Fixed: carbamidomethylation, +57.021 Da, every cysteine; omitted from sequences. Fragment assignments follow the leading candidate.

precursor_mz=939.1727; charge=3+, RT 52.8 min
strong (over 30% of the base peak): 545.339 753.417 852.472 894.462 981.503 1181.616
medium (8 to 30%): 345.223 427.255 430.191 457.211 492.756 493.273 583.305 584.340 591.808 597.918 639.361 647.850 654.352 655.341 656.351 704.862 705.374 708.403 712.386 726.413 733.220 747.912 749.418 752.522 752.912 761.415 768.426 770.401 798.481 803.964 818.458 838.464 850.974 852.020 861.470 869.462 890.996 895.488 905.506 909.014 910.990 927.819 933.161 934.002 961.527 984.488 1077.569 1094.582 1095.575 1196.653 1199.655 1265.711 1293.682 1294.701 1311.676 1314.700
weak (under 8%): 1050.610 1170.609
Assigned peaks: 1181.616: y11 | 981.503: y9 | 894.462: y8 | 852.472: b17-H2O++ | 545.339: y5 | 1311.676: b13 | 708.403: y6 | 656.351: b13++ | 984.488: b10 | 961.527: b19++ | 770.401: b8 | 345.223: y3 | 647.850: y12++ | 1094.582: y10 | 909.014: b18-H2O++ | 861.470: b17++ | 761.415: b15++ | 704.862: b14++ | 752.912: y14++ | 1294.701: y12 | 1077.569: y10-NH3 | 427.255: int(VDIV) | 1196.653: b12 | 869.462: b9 | 850.974: y16-H2O++ | 933.161: precursor-H2O+++ | 492.756: b10++ | 430.191: b4 | 1293.682: b13-H2O | 1170.609: b23-H2O++
Rank 1: ADKN[Deamidated]GVAIVDIVDPLISLSGEYSIIGR
How sure: 95%
Modifications: deamidation on N4
Molecular formula: C125H207N31O42
Error: -1.9 ppm
Order not shown by the fragments: A1-N4, G5-I8, I11-V12, G20-E21, S23-I24, I25-R27

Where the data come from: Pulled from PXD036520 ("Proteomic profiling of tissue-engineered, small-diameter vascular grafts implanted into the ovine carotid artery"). The material is from Ovis aries. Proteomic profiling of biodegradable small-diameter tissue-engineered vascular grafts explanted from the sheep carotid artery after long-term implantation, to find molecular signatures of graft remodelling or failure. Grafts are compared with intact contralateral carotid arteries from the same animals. Enzyme used for proteolysis: trypsin. Instrument of acquisition: timsTOF Pro.